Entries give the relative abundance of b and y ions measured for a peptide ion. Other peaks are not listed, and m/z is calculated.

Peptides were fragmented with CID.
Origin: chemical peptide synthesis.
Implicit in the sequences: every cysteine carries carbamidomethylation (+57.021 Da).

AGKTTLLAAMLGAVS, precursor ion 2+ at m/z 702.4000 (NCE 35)
peak 685.424 100 (b7), peak 649.879 87 (b14²⁺), peak 756.461 78 (b8), peak 827.499 46 (b9), peak 572.340 43 (b6), peak 648.339 42 (y7), peak 1071.623 41 (b11), peak 958.539 37 (b10),
peak 1199.682 36 (b13), peak 600.344 33 (b13²⁺), peak 577.301 29 (y6), peak 564.826 26 (b12²⁺), peak 832.460 20 (y9), peak 719.376 20 (y8), peak 446.261 16 (y5), peak 1128.645 10 (b12),
peak 638.371 8 (y13²⁺), peak 459.256 6 (b5), peak 333.177 5 (y4), peak 536.315 5 (b11²⁺), peak 945.544 5 (y10), peak 479.773 4 (b10²⁺), peak 358.208 3 (b4), peak 257.161 3 (b3),
peak 205.118 3 (y2), peak 1046.591 2 (y11), peak 276.155 1 (y3), peak 343.216 1 (b7²⁺), peak 1147.639 1 (y12), peak 1298.750 1 (b14), peak 414.253 1 (b9²⁺), peak 1275.734 1 (y13)

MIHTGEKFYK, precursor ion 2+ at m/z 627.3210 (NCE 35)
peak 505.259 100 (y8²⁺), peak 872.451 41 (y7), peak 771.404 23 (y6), peak 1107.529 20 (b9), peak 382.191 19 (b3), peak 1009.510 18 (y8), peak 554.268 16 (b9²⁺), peak 585.340 14 (y4),
peak 561.801 12 (y9²⁺), peak 540.260 12 (b5), peak 483.238 10 (b4), peak 669.302 10 (b6), peak 457.245 8 (y3), peak 797.397 6 (b7), peak 310.176 5 (y2), peak 944.466 5 (b8),
peak 714.382 3 (y5), peak 436.729 2 (y7²⁺), peak 245.132 2 (b2), peak 472.737 2 (b8²⁺), peak 1122.594 1 (y9), peak 399.202 1 (b7²⁺), peak 386.205 1 (y6²⁺), peak 357.695 1 (y5²⁺),
peak 335.155 1 (b6²⁺)

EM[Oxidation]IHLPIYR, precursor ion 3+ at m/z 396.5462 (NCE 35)
peak 369.186 100 (b6²⁺), peak 338.182 37 (y2), peak 274.663 33 (y4²⁺), peak 548.319 24 (y4), peak 456.277 24 (y7²⁺), peak 451.266 17 (y3), peak 399.735 13 (y6²⁺), peak 331.205 11 (y5²⁺),
peak 175.119 11 (y1), peak 320.660 7 (b5²⁺), peak 640.312 4 (b5), peak 527.228 3 (b4), peak 277.085 3 (b2), peak 737.365 2 (b6), peak 226.137 2 (y3²⁺), peak 264.118 2 (b4²⁺),
peak 661.403 2 (y5), peak 425.728 2 (b7²⁺)

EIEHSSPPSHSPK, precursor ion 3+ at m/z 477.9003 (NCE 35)
peak 375.201 100 (y7²⁺), peak 652.341 72 (y6), peak 530.762 26 (y10²⁺), peak 462.233 25 (y9²⁺), peak 595.283 24 (y11²⁺), peak 555.289 20 (y5), peak 596.267 18 (b5), peak 418.717 12 (y8²⁺),
peak 683.299 12 (b6), peak 643.294 11 (b12²⁺), peak 749.394 10 (y7), peak 468.257 8 (y4), peak 331.198 7 (y3), peak 326.674 4 (y6²⁺), peak 244.166 3 (y2), peak 234.632 3 (y4²⁺),
peak 243.134 2 (b2), peak 551.252 2 (b10²⁺), peak 651.826 2 (y12²⁺), peak 509.235 1 (b4), peak 147.113 1 (y1), peak 836.426 1 (y8), peak 439.206 1 (b8²⁺), peak 923.458 1 (y9),
peak 780.352 1 (b7), peak 342.153 1 (b6²⁺), peak 964.437 1 (b9), peak 877.405 1 (b8), peak 278.148 1 (y5²⁺)

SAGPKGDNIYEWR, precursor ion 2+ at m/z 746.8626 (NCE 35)
peak 667.828 100 (y11²⁺), peak 1052.480 86 (y8), peak 361.198 53 (y2), peak 639.317 50 (y10²⁺), peak 1132.527 39 (b11), peak 880.431 35 (y6), peak 613.294 18 (b7), peak 653.304 18 (y4),
peak 995.458 14 (y7), peak 703.347 14 (y12²⁺), peak 840.421 8 (b9), peak 1180.575 7 (y9), peak 590.791 7 (y9²⁺), peak 490.241 7 (y3), peak 766.388 6 (y5), peak 1318.606 6 (b12),
peak 659.807 6 (b12²⁺), peak 1003.484 6 (b10), peak 441.246 3 (b5), peak 1277.627 3 (y10), peak 498.233 3 (y7²⁺), peak 498.267 3 (b6), peak 727.337 3 (b8), peak 1334.649 2 (y11),
peak 313.151 1 (b4), peak 566.767 1 (b11²⁺), peak 364.172 1 (b8²⁺), peak 216.098 1 (b3), peak 502.246 1 (b10²⁺), peak 249.637 1 (b6²⁺), peak 307.151 1 (b7²⁺)

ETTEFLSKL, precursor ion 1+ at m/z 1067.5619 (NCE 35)
peak 607.381 100 (y5), peak 721.340 95 (b6), peak 808.372 70 (b7), peak 936.467 68 (b8), peak 460.313 54 (y4), peak 608.256 54 (b5), peak 837.472 39 (y7), peak 461.188 36 (b4),
peak 736.424 35 (y6), peak 938.519 33 (y8), peak 347.229 26 (y3), peak 332.145 4 (b3)

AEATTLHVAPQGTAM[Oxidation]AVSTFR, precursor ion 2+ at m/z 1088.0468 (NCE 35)
peak 1056.514 100 (y10), peak 1281.626 68 (y12), peak 894.468 48 (b9), peak 823.431 41 (b8), peak 1451.731 23 (y14), peak 724.362 19 (b7), peak 1588.790 15 (y15), peak 794.899 14 (y15²⁺),
peak 988.007 12 (y19²⁺), peak 510.267 7 (y4), peak 1665.827 6 (b17), peak 851.441 6 (y16²⁺), peak 876.933 5 (b18²⁺), peak 1119.579 3 (b11), peak 609.336 3 (y5), peak 680.373 2 (y6),
peak 901.965 2 (y17²⁺), peak 827.408 2 (y7), peak 991.521 2 (b10), peak 587.304 2 (b6), peak 1000.991 2 (b20²⁺), peak 952.488 2 (y18²⁺), peak 1701.874 2 (y16), peak 1184.573 1 (y11),
peak 1348.686 1 (b14), peak 833.417 1 (b17²⁺), peak 999.493 1 (y9), peak 1052.528 1 (y20²⁺), peak 496.264 1 (b10²⁺), peak 1802.922 1 (y17), peak 423.235 1 (y3), peak 676.835 1 (y13²⁺),
peak 1277.648 1 (b13), peak 898.445 1 (y8), peak 726.369 1 (y14²⁺), peak 641.316 1 (y12²⁺), peak 748.364 1 (b15²⁺), peak 560.293 1 (b11²⁺), peak 674.846 1 (b14²⁺), peak 1566.758 1 (b16),
peak 1853.906 1 (b19), peak 639.328 1 (b13²⁺)

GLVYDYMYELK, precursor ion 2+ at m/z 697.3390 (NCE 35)
peak 1124.497 100 (y8), peak 612.286 59 (y9²⁺), peak 961.434 47 (y7), peak 846.407 25 (y6), peak 552.303 23 (y4), peak 842.375 19 (b7), peak 1223.565 18 (y9), peak 270.181 18 (b3),
peak 1005.439 16 (b8), peak 683.343 13 (y5), peak 1247.565 13 (b10), peak 548.271 12 (b5), peak 389.239 10 (y3), peak 1134.481 9 (b9), peak 433.245 8 (b4), peak 711.335 5 (b6),
peak 260.197 4 (y2), peak 562.752 4 (y8²⁺), peak 668.828 2 (y10²⁺), peak 481.220 1 (y7²⁺), peak 342.175 1 (y5²⁺)

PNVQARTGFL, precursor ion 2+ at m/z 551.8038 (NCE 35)
peak 891.505 100 (y8), peak 792.436 93 (y7), peak 664.378 75 (y6), peak 212.103 65 (b2), peak 486.257 49 (b9²⁺), peak 311.171 40 (b3), peak 666.368 35 (b6), peak 593.341 34 (y5),
peak 1005.548 20 (y9), peak 439.230 18 (b4), peak 446.256 14 (y8²⁺), peak 437.239 13 (y4), peak 824.437 13 (b8), peak 279.170 11 (y2), peak 510.267 10 (b5), peak 971.506 9 (b9),
peak 412.722 6 (b8²⁺), peak 767.416 6 (b7), peak 333.688 4 (b6²⁺), peak 384.212 3 (b7²⁺), peak 396.722 2 (y7²⁺), peak 503.277 1 (y9²⁺), peak 336.192 1 (y3)

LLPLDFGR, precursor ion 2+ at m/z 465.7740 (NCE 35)
peak 352.690 100 (y6²⁺), peak 704.373 34 (y6), peak 227.175 12 (b2), peak 494.236 1 (y4), peak 379.209 1 (y3), peak 437.312 1 (b4), peak 607.320 1 (y5), peak 552.339 1 (b5),
peak 409.232 1 (y7²⁺), peak 324.228 1 (b3), peak 232.140 1 (y2), peak 699.408 1 (b6), peak 756.429 1 (b7), peak 175.119 1 (y1), peak 817.457 1 (y7), peak 304.164 1 (y5²⁺)

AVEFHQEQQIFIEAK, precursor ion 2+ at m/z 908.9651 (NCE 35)
peak 759.391 100 (y12²⁺), peak 1233.647 79 (y10), peak 685.857 78 (y11²⁺), peak 1210.585 67 (b10), peak 1105.589 56 (y9), peak 607.345 56 (y5), peak 1470.738 40 (b12), peak 1357.654 37 (b11),
peak 712.341 35 (b6), peak 1599.780 30 (b13), peak 584.283 30 (b5), peak 1097.501 29 (b9), peak 1370.706 27 (y11), peak 841.384 27 (b7), peak 720.429 25 (y6), peak 976.546 24 (y8),
peak 605.796 22 (b10²⁺), peak 823.912 21 (y13²⁺), peak 460.277 19 (y4), peak 679.330 19 (b11²⁺), peak 549.254 17 (b9²⁺), peak 969.442 17 (b8), peak 848.488 16 (y7), peak 347.193 14 (y3),
peak 835.912 12 (b14²⁺), peak 873.446 10 (y14²⁺), peak 800.394 10 (b13²⁺), peak 1670.817 8 (b14), peak 735.872 6 (b12²⁺), peak 485.225 5 (b8²⁺), peak 300.155 3 (b3), peak 447.224 2 (b4),
peak 1646.817 2 (y13), peak 1517.775 1 (y12), peak 617.327 1 (y10²⁺), peak 553.298 1 (y9²⁺), peak 1745.886 1 (y14)